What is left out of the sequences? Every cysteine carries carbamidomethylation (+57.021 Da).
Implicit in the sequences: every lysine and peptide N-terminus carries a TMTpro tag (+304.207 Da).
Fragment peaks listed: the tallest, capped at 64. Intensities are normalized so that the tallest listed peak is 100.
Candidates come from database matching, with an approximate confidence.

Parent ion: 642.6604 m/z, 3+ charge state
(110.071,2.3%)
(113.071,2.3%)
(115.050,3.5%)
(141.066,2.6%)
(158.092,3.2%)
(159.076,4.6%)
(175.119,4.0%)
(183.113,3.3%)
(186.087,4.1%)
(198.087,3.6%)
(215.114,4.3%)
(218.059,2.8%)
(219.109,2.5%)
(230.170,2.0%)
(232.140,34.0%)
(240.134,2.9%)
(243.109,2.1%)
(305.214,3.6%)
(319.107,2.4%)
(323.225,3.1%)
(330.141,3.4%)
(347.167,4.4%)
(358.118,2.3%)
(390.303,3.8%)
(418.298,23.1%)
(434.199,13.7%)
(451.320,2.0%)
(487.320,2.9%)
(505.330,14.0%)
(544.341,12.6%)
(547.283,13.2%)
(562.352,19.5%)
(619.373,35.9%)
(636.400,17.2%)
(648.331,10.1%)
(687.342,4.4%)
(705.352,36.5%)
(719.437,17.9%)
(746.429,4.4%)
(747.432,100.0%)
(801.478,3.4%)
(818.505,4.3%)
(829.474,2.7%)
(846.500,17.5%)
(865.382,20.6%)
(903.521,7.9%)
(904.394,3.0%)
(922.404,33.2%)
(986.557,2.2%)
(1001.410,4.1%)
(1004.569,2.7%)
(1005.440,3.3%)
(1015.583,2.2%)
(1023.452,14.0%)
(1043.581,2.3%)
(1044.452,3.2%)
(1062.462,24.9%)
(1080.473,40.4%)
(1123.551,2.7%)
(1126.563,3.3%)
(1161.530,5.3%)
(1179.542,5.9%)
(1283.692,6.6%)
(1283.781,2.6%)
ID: ISGGQVGTGCGTLSDGR
Certainty: confident
Other candidates: none close
Mods: only the fixed ones; Elemental formula: C71[13C]7H133N23[15N]2O29S; Backbone bonds with an ion: 16 of 16; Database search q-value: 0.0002; From protein: Reelin (Reln, P58751); Protein positions: 1467-1483; Taxon: Rattus norvegicus; Observed mass: 1924.959 Da
Assignments:
mz,ion
115.050,int. GG
141.066,int. GT-18
158.092,y(1)-17
159.076,int. GT
175.119,y(1)
186.087,int. GQ
215.114,y(2)-17
218.059,int. GC
232.140,y(2)
243.109,int. GGQ
305.214,tag ion
319.107,int. TGC
330.141,y(3)-17
347.167,y(3)
390.303,a(1)
418.298,b(1)
434.199,y(4)
487.320,b(2)-18
505.330,b(2)
544.341,b(3)-18
547.283,y(5)
562.352,b(3)
619.373,b(4)
648.331,y(6)
687.342,y(7)-18
705.352,y(7)
719.437,a(5)
747.432,b(5)
818.505,a(6)
829.474,b(6)-17
846.500,b(6)
865.382,y(8)
903.521,b(7)
904.394,y(9)-18
922.404,y(9)
986.557,b(8)-18
1004.569,b(8)
1005.440,y(10)-18
1023.452,y(10)
1043.581,b(9)-18
1062.462,y(11)-18
1080.473,y(11)
1161.530,y(12)-18
1179.542,y(12)

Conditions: Material from Rattus norvegicus was analysed. Sample conditions: material: hippocampus; time: aged (70 weeks old at start); tmt mix: ethanol gavage and water gavage rats; fraction: 23. Proteolysis was carried out with trypsin. Recorded on Q Exactive HF.